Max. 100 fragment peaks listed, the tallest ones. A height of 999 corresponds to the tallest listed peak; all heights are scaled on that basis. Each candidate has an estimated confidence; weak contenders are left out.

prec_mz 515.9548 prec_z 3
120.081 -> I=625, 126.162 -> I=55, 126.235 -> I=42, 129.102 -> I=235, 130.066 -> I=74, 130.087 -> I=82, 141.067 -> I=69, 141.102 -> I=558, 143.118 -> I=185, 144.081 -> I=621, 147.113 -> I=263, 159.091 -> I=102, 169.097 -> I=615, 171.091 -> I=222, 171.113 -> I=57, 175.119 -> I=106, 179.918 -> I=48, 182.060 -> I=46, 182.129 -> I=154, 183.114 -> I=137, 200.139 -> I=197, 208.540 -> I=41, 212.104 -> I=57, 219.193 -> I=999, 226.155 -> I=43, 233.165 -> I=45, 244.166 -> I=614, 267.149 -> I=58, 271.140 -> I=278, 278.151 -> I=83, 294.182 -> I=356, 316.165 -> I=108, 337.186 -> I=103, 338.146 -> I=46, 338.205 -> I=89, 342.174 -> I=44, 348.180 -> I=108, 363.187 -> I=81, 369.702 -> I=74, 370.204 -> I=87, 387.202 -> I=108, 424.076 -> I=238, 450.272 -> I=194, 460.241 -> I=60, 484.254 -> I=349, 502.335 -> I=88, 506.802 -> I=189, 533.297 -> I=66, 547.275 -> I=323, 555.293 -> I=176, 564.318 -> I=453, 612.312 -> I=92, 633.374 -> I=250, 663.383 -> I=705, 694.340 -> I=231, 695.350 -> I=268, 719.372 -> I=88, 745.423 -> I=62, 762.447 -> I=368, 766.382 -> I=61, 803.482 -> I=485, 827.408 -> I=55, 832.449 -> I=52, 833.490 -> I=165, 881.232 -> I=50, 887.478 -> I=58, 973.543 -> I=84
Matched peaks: 147.11 [y(1) +K] | 294.18 [y(2) +F] | 450.27 [y(4) +GV] | 564.32 [y(5) +N] | 663.38 [y(6) +V] | 762.45 [y(7) +V] | 833.49 [y(8) +A] | 169.10 [b(2) +PA] | 337.19 [b(4) +PA] | 484.25 [b(5) +F] | 555.29 [b(6) +A] | 612.31 [b(7) +G] | 129.10 [y(1)-H2O] | 130.09 [y(1)-NH3] | 745.42 [y(7)-NH3] | 973.54 [y(10)-H2O] | 695.35 [b(8)-H2O] | 766.38 [b(9)-H2O] | 141.10 [a(2)] | 143.12 [internal AV-CO] | 171.11 [internal AV] | 271.14 [internal VNG] | 316.17 [internal PAF] | 387.20 [internal APAF] | 120.08 [immonium F]
Proposed sequence: PAPAFAGTAVVNGVFK (very strong)
Modified residues: none
Formula: C73H112N18O19
Theoretical neutral mass: 1544.8351 Da
Mass error: +4.8 ppm
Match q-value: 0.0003
Source protein: Peroxiredoxin 2 (Prx2, Q9V3P0)
Location: 7-22
Taxon: Drosophila melanogaster
Precursor neutral mass: 1544.843 Da

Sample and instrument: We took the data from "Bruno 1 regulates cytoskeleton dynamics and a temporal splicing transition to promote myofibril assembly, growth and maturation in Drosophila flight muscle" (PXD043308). The sample originates from Drosophila melanogaster. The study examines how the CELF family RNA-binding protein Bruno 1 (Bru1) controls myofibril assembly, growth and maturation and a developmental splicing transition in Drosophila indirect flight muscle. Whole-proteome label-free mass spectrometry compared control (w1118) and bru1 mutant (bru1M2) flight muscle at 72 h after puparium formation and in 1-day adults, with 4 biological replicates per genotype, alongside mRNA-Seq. Sample conditions: material: flight muscle. Peptides were generated by digestion with trypsin. Note that the data were acquired on Q Exactive HF with HCD fragmentation.